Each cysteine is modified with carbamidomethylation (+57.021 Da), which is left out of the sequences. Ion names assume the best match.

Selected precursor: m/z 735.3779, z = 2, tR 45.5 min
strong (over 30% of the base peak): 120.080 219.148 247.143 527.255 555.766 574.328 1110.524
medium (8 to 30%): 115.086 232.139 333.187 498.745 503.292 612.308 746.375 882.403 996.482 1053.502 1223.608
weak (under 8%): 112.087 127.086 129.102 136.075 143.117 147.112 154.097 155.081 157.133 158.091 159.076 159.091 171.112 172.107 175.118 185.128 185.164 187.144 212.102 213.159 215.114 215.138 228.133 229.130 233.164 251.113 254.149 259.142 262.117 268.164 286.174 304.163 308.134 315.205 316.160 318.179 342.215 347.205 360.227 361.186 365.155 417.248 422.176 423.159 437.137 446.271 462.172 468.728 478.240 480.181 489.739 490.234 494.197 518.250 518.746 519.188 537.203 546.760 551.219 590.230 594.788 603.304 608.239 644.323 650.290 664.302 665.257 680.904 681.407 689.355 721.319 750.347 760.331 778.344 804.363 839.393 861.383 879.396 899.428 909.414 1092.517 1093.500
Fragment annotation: 112.087 (imm. R-NH3) | 120.080 (imm. F) | 127.086 (internal GP-CO) | 143.117 (internal IG-CO) | 155.081 (internal GP) | 158.091 (y1-NH3) | 159.076 (internal TG) | 171.112 (internal IG) | 175.118 (y1) | 185.164 (internal VI-CO) | 187.144 (internal LT-CO) | 212.102 (internal GGP) | 213.159 (internal VI) | 215.114 (y2-NH3) | 215.138 (internal LT) | 219.148 (a2) | 228.133 (internal IGG) | 229.130 (b2-H2O) | 232.139 (y2) | 247.143 (b2) | 251.113 (internal PH(+15.99)) | 308.134 (internal GPH(+15.99)) | 316.160 (y3-NH3) | 333.187 (y3) | 342.215 (b3-H2O) | 360.227 (b3) | 365.155 (internal GGPH(+15.99)) | 417.248 (b4) | 423.159 (internal PH(+15.99)GD) | 446.271 (y4) | 489.739 (y10-H2O++) | 490.234 (y10-NH3++) | 494.197 (internal PH(+15.99)GDA) | 498.745 (y10++) | 503.292 (y5) | 518.250 (y11-H2O++) | 518.746 (y11-NH3++) | 527.255 (y11++) | 546.760 (y12-H2O++) | 551.219 (internal PH(+15.99)GDAG) | 555.766 (y12++) | 574.328 (y6) | 603.304 (y13-H2O++) | 612.308 (y13++) | 689.355 (y7) | 746.375 (y8) | 882.403 (y9-NH3) | 899.428 (y9) | 996.482 (y10) | 1053.502 (y11) | 1092.517 (y12-H2O) | 1093.500 (y12-NH3) | 1110.524 (y12) | 1223.608 (y13)
Suggested sequence: FVIGGPH(+15.99)GDAGLTGR
Estimated confidence: very likely, 90%
Lower-ranked matches: -
PTMs: oxidation on H7
Calculated monoisotopic mass: 1468.7423 Da
Explained intensity: 88%
Cleavages seen: 13 of 14
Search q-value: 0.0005
Protein match: S-adenosylmethionine synthase (PHATRDRAFT_bd913, B7S466)
Protein positions: 237-251
Order not fixed by the main ion series: F1-V2

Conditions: Origin (species): Phaeodactylum tricornutum. Recorded for this sample: material: cells. Enzyme used for proteolysis: trypsin. Mass spectrometer used: Q Exactive Plus.